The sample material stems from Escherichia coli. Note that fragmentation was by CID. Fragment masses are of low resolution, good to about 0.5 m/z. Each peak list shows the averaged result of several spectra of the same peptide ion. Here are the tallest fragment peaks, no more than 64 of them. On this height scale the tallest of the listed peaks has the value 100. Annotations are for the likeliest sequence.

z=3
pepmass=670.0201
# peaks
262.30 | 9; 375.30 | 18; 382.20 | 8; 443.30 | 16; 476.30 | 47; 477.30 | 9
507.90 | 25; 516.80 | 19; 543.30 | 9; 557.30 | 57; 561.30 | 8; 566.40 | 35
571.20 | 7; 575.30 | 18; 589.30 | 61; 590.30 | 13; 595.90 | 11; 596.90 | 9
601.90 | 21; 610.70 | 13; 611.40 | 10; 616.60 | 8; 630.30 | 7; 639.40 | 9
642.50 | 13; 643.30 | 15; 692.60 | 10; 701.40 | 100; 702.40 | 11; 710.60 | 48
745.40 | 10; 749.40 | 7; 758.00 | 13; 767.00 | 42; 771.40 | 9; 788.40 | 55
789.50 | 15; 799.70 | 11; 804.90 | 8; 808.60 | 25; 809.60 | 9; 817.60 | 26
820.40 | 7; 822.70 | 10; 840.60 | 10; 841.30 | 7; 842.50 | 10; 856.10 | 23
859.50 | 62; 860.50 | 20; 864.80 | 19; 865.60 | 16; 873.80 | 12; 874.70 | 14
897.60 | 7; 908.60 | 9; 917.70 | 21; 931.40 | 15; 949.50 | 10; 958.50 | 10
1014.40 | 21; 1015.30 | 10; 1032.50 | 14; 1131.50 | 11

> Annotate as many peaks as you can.
y2 +SR 262.30, y3 +I 375.30, y4 +T 476.30, y5 +L 589.30, y7 +QA 788.40, y8 +A 859.50, y9 +V 958.50, b8 820.40, b9 +E 949.50, b11^2+ +TV 575.30, b12^2+ +A 610.70, b14^2+ +QA 710.60, b15^2+ +L 767.00, b16^2+ +T 817.60, b18^2+ +IS 917.70, y5-H2O 571.20, y6-NH3 643.30, y7-NH3 771.40, y8-H2O 841.30, y8-NH3 842.50, b10-H2O 1032.50, b10-H2O^2+ 516.80, b11-H2O^2+ 566.40, b12-H2O^2+ 601.90, b14-H2O^2+ 701.40, b15-H2O^2+ 758.00, b16-H2O^2+ 808.60, b18-H2O^2+ 908.60, y4 iso1 477.30, y5 iso1 590.30, y7 iso1 789.50, y8 iso1 860.50

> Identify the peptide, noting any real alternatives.
EPGVQHTAETVAQALTISR
Estimated probability: 99%

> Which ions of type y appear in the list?
y2, y3, y4, y5, y7, y8 and y9.

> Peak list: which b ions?
b8, b9, b11, b12, b14, b15, b16 and b18.